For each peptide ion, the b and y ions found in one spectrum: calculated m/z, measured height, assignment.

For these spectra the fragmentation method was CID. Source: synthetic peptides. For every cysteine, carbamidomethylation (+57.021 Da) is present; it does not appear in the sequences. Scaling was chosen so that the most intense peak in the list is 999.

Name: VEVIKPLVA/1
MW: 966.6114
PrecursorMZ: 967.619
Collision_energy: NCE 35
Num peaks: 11
328.19 286 b3
399.26 50 y4
441.27 286 b4
527.36 181 y5
569.37 68 b5
640.44 63 y6
666.42 41 b6
739.51 75 y7
779.50 180 b7
868.55 2 y8
878.57 999 b8

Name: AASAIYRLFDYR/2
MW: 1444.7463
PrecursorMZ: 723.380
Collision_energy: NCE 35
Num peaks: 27
230.11 1 b3
301.15 2 b4
338.18 584 y2
367.20 1 b7²⁺
414.23 1 b5
435.24 2 y6²⁺
453.21 5 y3
497.28 1 b9²⁺
516.77 1 y7²⁺
554.79 1 b10²⁺
573.31 3 y8²⁺
577.30 3 b6
600.28 7 y4
608.83 1 y9²⁺
636.32 1 b11²⁺
652.34 3 y10²⁺
687.86 2 y11²⁺
713.36 17 y5
733.40 5 b7
846.48 7 b8
869.46 1 y6
993.55 8 b9
1032.53 2 y7
1108.58 999 b10
1145.61 1 y8
1271.64 12 b11
1374.72 1 y11

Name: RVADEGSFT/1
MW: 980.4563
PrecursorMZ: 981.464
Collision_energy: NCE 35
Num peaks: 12
327.21 45 b3
354.17 4 y3
411.19 1 y4
442.24 999 b4
540.23 3 y5
571.28 288 b5
628.30 24 b6
655.26 2 y6
715.34 55 b7
726.29 2 y7
825.36 6 y8
862.41 222 b8

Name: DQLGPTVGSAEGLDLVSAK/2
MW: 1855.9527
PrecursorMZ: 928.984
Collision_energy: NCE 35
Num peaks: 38
305.18 51 y3
357.18 16 b3
404.25 24 y4
414.20 20 b4
466.26 3 y9²⁺
511.25 4 b5
517.33 27 y5
545.29 1 y11²⁺
612.30 17 b6
623.34 4 y13²⁺
632.36 59 y6
673.86 5 y14²⁺
711.37 150 b7
722.39 96 y15²⁺
745.45 17 y7
750.90 195 y16²⁺
768.39 22 b8
802.47 118 y8
807.44 293 y17²⁺
855.42 25 b9
871.47 54 y18²⁺
931.51 11 y9
1002.55 82 y10
1055.50 39 b11
1089.58 104 y11
1112.52 9 b12
1146.60 999 y12
1225.61 24 b13
1245.67 88 y13
1340.63 17 b14
1346.72 12 y14
1443.77 120 y15
1453.72 15 b15
1500.79 116 y16
1552.79 65 b16
1613.87 15 y17
1639.82 6 b17
1710.85 11 b18

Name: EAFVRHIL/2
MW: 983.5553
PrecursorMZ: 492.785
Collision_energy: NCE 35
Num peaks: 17
201.09 103 b2
245.19 238 y2
269.68 17 y4²⁺
302.17 38 b5²⁺
319.21 31 y5²⁺
348.16 114 b3
370.70 445 b6²⁺
382.24 93 y3
392.75 728 y6²⁺
447.22 27 b4
538.35 439 y4
603.32 123 b5
637.41 371 y5
740.38 999 b6
784.48 336 y6
853.47 64 b7
855.52 17 y7

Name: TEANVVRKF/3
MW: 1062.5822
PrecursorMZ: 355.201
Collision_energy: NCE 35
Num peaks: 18
166.09 6 y1
225.64 1 y3²⁺
231.10 135 b2
275.18 3 y4²⁺
294.18 2 y2
302.13 2 b3
324.71 5 y5²⁺
381.73 23 y6²⁺
385.71 1 b7²⁺
416.18 3 b4
417.25 999 y7²⁺
450.28 11 y3
481.77 217 y8²⁺
515.25 3 b5
549.35 11 y4
614.31 1 b6
648.42 4 y5
762.46 1 y6

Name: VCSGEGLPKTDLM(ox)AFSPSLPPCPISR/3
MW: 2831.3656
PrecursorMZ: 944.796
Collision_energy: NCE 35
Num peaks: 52
347.14 4 b3
365.19 23 y6²⁺
375.24 11 y3
404.16 7 b4
413.72 197 y7²⁺
470.26 16 y8²⁺
472.29 70 y4
515.26 14 b10²⁺
533.20 24 b5
562.30 68 y10²⁺
590.22 21 b6
605.82 27 y11²⁺
629.31 9 b12²⁺
632.32 29 y5
679.35 9 y12²⁺
703.31 75 b7
729.37 111 y6
738.35 81 b14²⁺
788.39 24 y14²⁺
800.36 28 b8
811.88 55 b15²⁺
826.42 999 y7
844.93 34 y15²⁺
855.40 267 b16²⁺
902.44 89 y16²⁺
903.92 58 b17²⁺
939.51 16 y8
1003.98 398 b19²⁺
1026.54 53 y9
1029.50 30 b10
1052.51 30 b20²⁺
1065.54 68 y19²⁺
1101.03 21 b21²⁺
1123.59 287 y10
1150.59 70 y21²⁺
1210.62 118 y11
1215.11 34 y22²⁺
1229.58 22 b23²⁺
1243.62 36 y23²⁺
1257.61 43 b12
1286.12 11 b24²⁺
1287.14 67 y24²⁺
1329.63 22 b25²⁺
1357.69 23 y12
1404.65 17 b13
1428.73 5 y13
1475.69 13 b14
1575.77 6 y14
1622.76 24 b15
1688.85 2 y15
1709.79 37 b16
1904.92 1 y17